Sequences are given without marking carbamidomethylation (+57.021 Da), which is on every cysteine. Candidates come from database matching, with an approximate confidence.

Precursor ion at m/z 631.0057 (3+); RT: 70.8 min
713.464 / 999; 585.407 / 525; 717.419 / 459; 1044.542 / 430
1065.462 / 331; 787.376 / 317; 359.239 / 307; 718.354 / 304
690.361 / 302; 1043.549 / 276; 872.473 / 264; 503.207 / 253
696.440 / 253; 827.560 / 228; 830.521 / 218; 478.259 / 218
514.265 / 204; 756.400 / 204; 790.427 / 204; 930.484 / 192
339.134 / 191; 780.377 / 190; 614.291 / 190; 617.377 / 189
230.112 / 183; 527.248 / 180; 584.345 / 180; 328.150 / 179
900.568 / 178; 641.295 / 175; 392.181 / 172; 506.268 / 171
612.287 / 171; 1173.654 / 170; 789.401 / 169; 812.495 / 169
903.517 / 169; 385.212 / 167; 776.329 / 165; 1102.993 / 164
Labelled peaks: y3+ = 359.239, y5+ = 585.407, y6+ = 713.464, y10+ = 1173.654, b2+ = 230.112, b4+ = 506.268, b6+ = 718.354, b9+ = 1065.462, y6-NH3+ = 696.440, b7-H2O+ = 787.376, int(IYD) = 392.181
Candidate: TQIYDPSEMIQIIAIR, 90%
Mods: none; Chemical formula: C84H139N21O26S; Theoretical neutral mass: 1889.9921 Da; Mass error: +1.7 ppm; Intensity explained: 37%; Bond coverage: 7 of 15; Measured neutral mass: 1889.995 Da

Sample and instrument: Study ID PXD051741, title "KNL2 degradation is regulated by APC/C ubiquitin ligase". The sample was prepared from Arabidopsis thaliana. The sample: extract: IgG bead affinity purification, in-gel tryptic digest. Proteolysis was carried out with trypsin. The data come from maXis.